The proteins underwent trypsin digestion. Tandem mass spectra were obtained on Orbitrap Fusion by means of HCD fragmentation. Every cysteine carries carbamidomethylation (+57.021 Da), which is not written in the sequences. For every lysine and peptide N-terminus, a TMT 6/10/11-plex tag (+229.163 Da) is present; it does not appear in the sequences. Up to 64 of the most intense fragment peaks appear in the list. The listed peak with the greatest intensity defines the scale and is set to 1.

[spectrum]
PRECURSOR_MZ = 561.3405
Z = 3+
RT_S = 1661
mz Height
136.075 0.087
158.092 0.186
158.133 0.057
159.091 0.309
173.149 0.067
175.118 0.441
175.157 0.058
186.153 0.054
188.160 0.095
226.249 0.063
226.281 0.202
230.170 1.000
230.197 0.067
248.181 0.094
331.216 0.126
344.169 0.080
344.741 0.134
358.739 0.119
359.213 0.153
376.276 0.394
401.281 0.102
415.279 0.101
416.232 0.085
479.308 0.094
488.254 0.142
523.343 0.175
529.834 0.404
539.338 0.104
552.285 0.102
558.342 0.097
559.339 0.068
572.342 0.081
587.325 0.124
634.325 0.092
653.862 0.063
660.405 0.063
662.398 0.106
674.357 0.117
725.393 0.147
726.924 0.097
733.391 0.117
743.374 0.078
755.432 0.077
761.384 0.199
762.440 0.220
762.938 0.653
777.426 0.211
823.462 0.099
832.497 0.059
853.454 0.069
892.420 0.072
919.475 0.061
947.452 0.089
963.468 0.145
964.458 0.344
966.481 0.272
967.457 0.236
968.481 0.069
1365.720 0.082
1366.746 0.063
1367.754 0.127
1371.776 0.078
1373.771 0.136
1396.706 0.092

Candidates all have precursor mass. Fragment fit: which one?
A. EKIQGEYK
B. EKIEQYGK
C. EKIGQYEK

The answer is A. Matched b and y fragment ions: 11 for A, 7 for B and 7 for C.

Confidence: near certain, 99%
Assigned peaks: 376.276 y1, 539.338 y2, 725.393 y4, 853.454 y5, 662.398 y7^2, 359.213 b1, 358.739 b2^2, 415.279 b3^2, 479.308 b4^2, 572.342 b6^2, 653.862 b7^2, 331.216 a1, 136.075 imm(Y), 230.170 intact tag